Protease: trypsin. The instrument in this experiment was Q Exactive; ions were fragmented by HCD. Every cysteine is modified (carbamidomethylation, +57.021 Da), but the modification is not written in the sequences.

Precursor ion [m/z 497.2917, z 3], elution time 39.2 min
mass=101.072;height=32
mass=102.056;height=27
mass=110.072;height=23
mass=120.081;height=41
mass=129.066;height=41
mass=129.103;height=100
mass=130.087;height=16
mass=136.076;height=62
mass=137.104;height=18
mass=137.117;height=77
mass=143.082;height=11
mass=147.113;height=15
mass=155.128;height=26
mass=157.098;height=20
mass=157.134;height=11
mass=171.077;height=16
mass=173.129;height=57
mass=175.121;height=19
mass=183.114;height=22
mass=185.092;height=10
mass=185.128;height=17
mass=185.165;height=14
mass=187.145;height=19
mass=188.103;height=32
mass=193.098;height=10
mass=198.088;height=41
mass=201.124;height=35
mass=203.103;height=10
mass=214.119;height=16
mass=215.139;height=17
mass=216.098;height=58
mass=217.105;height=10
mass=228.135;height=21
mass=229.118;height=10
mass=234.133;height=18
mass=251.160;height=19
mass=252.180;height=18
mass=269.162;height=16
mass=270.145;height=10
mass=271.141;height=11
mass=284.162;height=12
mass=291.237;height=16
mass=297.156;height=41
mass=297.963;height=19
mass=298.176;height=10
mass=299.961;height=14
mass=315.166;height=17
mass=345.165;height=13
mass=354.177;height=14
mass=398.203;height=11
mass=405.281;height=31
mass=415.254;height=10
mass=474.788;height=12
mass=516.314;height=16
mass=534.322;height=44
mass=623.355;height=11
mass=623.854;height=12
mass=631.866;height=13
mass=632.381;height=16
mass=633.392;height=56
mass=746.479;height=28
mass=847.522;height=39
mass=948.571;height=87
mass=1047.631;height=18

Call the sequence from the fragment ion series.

With m/z 497.2917 and charge 3+, the precursor has a neutral mass of 1488.853 Da.

From a start of water plus a proton (19.018), the y ions read from the C-terminal end:
y1 155.128: +136.110 = K(+8.01)
y2 291.237: +136.109 = K(+8.01)
y3 405.281: +114.044 = N
y4 534.322: +129.041 = E
y5 633.392: +99.070 = V
y6 746.479: +113.087 = L/I
y7 847.522: +101.043 = T
y8 948.571: +101.049 = T
y9 1047.631: +99.060 = V
From the final y ion to the full peptide (MH+): 442.23 = a gap that this step does not resolve

Here is the b series, read from the N-terminus and starting from a proton (1.007):
b 129.066: +128.059 = possibly Q, or A + G
b 228.135: +99.069 = V

b 228.135 plus y 1047.631 differs from the neutral mass plus two protons by 215.10 = possibly N + T, or Q + S

Sequence with mass gaps: [128.059 Da]V[215.10 Da]VTTLVENK[Label:13C(6)15N(2)]K[Label:13C(6)15N(2)]. L is written for L/I.

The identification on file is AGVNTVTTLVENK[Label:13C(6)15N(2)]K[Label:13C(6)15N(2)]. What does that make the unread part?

- AG: calculated 128.059, observed 128.059
- NT: calculated 215.091, observed 215.10
Peptide mass: 1488.848 Da (calculated).

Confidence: confident
Peak labels:
y1: 155.128
y2: 291.237
y3: 405.281
y4: 534.322
y5: 633.392
y6: 746.479
y7: 847.522
y8: 948.571
y8²⁺: 474.788
y9: 1047.631
y11²⁺: 631.866
b2: 129.066
b3: 228.135
y1-H2O: 137.117
y4-H2O: 516.314
y7-H2O²⁺: 415.254
y11-NH3²⁺: 623.355
a2: 101.072
int. GVN: 271.141
int. VNT-H2O: 297.156
int. VNT: 315.166
imm. E: 102.056
y11-NH3²⁺ M+1: 623.854